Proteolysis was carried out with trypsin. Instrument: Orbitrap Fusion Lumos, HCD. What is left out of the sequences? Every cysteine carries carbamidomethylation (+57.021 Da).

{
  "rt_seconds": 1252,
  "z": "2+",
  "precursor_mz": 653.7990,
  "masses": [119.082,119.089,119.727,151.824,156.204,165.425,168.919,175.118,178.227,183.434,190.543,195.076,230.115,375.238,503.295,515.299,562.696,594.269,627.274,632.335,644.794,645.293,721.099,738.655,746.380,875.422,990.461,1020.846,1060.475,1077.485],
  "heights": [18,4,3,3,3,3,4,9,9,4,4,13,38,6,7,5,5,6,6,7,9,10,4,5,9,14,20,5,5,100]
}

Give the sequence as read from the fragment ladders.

Charge 2+ and m/z 653.7990 put the neutral mass of the precursor at 1305.583 Da.

y series, read from the C-terminus, beginning at water plus a proton (19.018):
y1 175.118: +156.100 = R
y3 375.238: +200.120 = a gap, perhaps L/I + S, or T + V
y4 503.295: +128.057 = Q
y5 632.335: +129.040 = E
y6 746.380: +114.045 = N
y7 875.422: +129.042 = E
y8 990.461: +115.039 = D
y9 1077.485: +87.024 = S
From the final y ion to the full peptide (MH+): 229.11 = a gap, perhaps Q + T

That gives [229.11 Da]SDENEQ[200.120 Da]R; these steps do not settle the rest.

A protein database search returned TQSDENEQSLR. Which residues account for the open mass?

- TQ: calculated 229.106, observed 229.11
- SL: calculated 200.116, observed 200.120
Its calculated mass is 1305.580 Da, and the precursor gives 1305.583.

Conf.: very high, 99%
Ion assignments: 175.118 is y1; 230.115 is b2; 375.238 is y3; 503.295 is y4; 594.269 is y10-18^2; 632.335 is y5; 644.794 is prec-18^2; 645.293 is prec-17^2; 746.380 is y6; 875.422 is y7; 990.461 is y8; 1077.485 is y9